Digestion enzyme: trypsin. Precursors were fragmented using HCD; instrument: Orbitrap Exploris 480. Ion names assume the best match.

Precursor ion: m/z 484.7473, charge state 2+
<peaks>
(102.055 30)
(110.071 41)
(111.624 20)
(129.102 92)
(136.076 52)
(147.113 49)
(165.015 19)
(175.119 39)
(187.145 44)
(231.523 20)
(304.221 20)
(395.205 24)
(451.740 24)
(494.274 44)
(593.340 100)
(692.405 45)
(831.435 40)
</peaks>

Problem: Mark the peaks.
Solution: 175.12 -> y1 | 395.21 -> y3 | 494.27 -> y4 | 593.34 -> y5 | 692.41 -> y6 | 102.06 -> imm. E | 136.08 -> imm. Y

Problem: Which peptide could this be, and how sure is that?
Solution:
* M[+15.9949]EVVVYGR, 99%

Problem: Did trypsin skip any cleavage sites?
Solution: No.